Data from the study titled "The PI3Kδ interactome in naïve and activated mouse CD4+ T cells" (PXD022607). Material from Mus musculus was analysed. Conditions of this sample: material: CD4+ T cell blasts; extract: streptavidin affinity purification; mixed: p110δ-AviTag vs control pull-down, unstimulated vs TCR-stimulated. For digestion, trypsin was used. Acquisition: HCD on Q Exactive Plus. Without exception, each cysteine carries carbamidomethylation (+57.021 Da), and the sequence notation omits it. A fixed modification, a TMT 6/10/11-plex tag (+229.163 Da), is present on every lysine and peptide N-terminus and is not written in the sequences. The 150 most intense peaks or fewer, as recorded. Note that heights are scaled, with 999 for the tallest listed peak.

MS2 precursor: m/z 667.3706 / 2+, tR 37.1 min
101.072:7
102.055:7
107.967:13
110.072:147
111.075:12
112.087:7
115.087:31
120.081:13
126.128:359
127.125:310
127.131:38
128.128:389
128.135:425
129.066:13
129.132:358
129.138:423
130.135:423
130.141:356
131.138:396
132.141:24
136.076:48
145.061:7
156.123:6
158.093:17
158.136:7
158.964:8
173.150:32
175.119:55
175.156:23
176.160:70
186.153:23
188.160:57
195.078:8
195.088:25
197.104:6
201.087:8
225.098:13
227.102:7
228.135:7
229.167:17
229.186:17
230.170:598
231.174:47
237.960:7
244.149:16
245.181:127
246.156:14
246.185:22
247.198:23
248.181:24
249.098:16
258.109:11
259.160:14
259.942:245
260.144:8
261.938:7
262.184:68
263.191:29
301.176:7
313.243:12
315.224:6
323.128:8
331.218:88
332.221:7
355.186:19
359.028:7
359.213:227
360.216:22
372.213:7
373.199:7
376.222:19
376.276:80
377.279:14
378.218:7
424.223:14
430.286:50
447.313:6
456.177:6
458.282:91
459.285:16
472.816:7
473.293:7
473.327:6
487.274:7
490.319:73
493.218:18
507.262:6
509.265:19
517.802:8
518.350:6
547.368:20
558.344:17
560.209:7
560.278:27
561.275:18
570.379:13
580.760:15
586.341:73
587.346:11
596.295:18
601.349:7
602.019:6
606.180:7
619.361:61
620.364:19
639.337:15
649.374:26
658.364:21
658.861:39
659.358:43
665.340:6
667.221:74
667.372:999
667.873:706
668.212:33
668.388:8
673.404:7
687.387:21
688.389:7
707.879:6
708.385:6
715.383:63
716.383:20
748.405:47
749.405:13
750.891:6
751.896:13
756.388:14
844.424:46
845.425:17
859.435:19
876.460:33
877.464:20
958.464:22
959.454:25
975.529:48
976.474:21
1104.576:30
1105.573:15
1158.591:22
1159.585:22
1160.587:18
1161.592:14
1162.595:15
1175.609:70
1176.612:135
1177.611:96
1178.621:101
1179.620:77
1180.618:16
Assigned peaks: [(667.372, "prec++"), (667.873, "prec++ 13C"), (230.170, "cleaved tag"), (128.135, "tag reporter"), (129.138, "tag reporter"), (130.135, "tag reporter"), (131.138, "tag reporter"), (128.128, "tag reporter"), (126.128, "tag reporter"), (129.132, "tag reporter"), (130.141, "tag reporter"), (127.125, "tag reporter"), (359.213, "b1"), (458.282, "b2"), (331.218, "a1"), (376.276, "y1"), (490.319, "y2"), (586.341, "b3"), (715.383, "b4"), (619.361, "y3"), (430.286, "a2"), (975.529, "y6"), (748.405, "y4"), (231.174, "cleaved tag 13C"), (844.424, "b5"), (659.358, "prec-NH3++ 13C"), (658.861, "prec-NH3++"), (127.131, "tag reporter"), (876.460, "y5"), (132.141, "tag reporter 13C"), (958.464, "b6"), (360.216, "b1 13C"), (658.364, "prec-H2O++"), (687.387, "a4"), (716.383, "b4 13C"), (877.464, "y5 13C"), (859.435, "y5-NH3"), (620.364, "y3 13C"), (845.425, "b5 13C"), (558.344, "a3"), (459.285, "b2 13C"), (377.279, "y1 13C"), (749.405, "y4 13C"), (587.346, "b3 13C"), (473.293, "y2-NH3"), (101.072, "imm. Q"), (102.055, "imm. E"), (332.221, "a1 13C"), (601.349, "y3-H2O"), (688.389, "a4 13C")]
What it could be:
1. EVQEENK: 0.99
Chemical formula: C51[13C]8H98N12[15N]2O20; Mass error: -1.8 ppm; Explained intensity: 74%; Bond coverage: 6 of 6; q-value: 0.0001; Stretches of unproven order: none